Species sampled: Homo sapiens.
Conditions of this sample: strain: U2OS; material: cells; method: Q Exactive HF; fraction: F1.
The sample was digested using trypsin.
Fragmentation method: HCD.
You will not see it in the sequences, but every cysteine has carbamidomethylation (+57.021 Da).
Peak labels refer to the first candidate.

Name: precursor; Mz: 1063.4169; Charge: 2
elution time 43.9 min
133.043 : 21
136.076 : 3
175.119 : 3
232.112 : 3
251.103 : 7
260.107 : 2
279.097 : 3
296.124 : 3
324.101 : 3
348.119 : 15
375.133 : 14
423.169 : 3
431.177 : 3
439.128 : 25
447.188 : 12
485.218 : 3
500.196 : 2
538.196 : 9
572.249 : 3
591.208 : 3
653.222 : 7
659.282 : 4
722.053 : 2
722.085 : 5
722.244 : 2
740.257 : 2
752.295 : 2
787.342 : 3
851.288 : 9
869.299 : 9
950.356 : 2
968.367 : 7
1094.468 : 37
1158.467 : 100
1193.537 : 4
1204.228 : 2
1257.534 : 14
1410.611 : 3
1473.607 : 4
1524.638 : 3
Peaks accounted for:
133.043	C(cam) immonium
136.076	Y immonium
175.119	y1
232.112	int(CV-CO)
251.103	a2
260.107	int(CV)
279.097	b2
324.101	int(YC)
375.133	int(CVD)
423.169	int(YCV)
431.177	int(VDSE)
439.128	b3
485.218	y3
538.196	b4
572.249	y4
653.222	b5
659.282	y5
722.244	b6-H2O
740.257	b6
787.342	y6
851.288	b7-H2O
869.299	b7
950.356	b8-H2O
968.367	b8
1094.468	y9-CH4SO
1158.467	y9
1193.537	y10-CH4SO
1257.534	y10
1473.607	y12
1524.638	y13-CH4SO
Proposed sequence: DYCVDSEVPNCQSSYM(+15.99)R
Conf.: 99%
Mods: oxidation on M16 | Molecular formula: C85H128N24O34S3 | Precursor mass error: +0.3 ppm | Explained intensity: 86% | Bond coverage: 12 of 16 | From protein: ETS translocation variant 5 (ETV5, P41161) | Position in protein: 298-314 | Observed mass: 2124.819 Da | Residues whose order the peaks leave open: D1-Y2, P9-C11, Y15-M16